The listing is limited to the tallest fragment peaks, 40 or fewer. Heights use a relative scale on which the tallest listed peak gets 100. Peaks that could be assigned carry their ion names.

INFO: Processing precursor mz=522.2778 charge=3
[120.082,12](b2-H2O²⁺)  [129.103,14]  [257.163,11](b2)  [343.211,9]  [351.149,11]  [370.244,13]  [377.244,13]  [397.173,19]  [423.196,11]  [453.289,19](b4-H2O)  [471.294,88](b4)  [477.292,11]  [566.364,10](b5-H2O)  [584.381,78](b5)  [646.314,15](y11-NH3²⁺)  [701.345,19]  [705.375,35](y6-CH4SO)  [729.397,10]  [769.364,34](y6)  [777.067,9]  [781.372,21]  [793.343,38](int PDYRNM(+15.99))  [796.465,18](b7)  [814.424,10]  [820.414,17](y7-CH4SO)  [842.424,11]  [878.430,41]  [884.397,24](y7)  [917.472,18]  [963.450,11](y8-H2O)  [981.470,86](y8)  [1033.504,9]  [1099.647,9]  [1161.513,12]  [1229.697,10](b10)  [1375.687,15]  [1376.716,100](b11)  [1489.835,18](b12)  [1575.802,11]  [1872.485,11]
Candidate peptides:
1. KQTIIPDYRNM(+15.99)IG - secure, 99%
Modifications: oxidation on M11
Calculated monoisotopic mass: 1563.8079 Da
Error: +2.3 ppm
Matched intensity: 67%
Cleavages seen: 8 of 12
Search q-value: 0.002
Neutral mass: 1563.812 Da

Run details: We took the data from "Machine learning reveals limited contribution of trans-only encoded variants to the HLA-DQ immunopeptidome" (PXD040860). Origin (species): Homo sapiens. The sample: run type: fraction series; strain: IHW09063; material: HLA-homozygous B lymphoblastoid cells; medium: RPMI with 15% fetal bovine serum and sodium pyruvate; extract: HLA-DQ-bound peptides (SPVL3 antibody affinity eluate); fraction: RP-HPLC fraction 22. No protease was added before measurement. Instrument for these spectra: TripleTOF 5600.